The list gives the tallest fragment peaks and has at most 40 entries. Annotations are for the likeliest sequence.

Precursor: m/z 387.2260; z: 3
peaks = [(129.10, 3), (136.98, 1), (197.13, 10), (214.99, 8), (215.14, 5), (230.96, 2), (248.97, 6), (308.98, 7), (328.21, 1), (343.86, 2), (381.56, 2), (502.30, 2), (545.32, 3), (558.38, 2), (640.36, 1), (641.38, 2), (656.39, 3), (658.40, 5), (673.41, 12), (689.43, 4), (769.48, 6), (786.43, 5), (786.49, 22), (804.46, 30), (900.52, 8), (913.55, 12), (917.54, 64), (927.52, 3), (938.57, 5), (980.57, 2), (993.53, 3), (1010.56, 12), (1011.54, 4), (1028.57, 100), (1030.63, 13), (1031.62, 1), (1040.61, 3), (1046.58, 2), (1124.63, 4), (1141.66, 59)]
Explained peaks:
502.30,y4
658.40,y5 +R
786.49,y6 +K
917.54,y7 +M
1030.63,y8 +L
913.55,b7
1028.57,b8 +D
641.38,y5-NH3
769.48,y6-NH3
900.52,y7-NH3
640.36,b5-H2O
1010.56,b8-H2O
1011.54,b8-NH3
215.14,a2
Call: ELMKRVRDL (confident, 99%)
Formula: C49H90N16O14S; Calculated monoisotopic mass: 1158.6543 Da; Precursor mass error: +1.6 ppm; Matched intensity: 58%; Observed mass: 1158.656 Da; Order taken from the database: V6-R7

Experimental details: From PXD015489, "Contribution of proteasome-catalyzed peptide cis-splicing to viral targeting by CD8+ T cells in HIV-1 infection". The sample derives from Homo sapiens. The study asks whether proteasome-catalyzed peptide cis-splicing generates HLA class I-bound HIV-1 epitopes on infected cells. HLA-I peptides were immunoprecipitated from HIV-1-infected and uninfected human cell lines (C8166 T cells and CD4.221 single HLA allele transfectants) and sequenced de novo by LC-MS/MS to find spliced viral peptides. Conditions of this sample: strain: C8166; material: T cell line cells; treatment: uninfected; extract: HLA class I-bound peptides (W6/32 immunoprecipitation). No digest: the peptides were measured without adding a protease. Acquired on Orbitrap Fusion Lumos.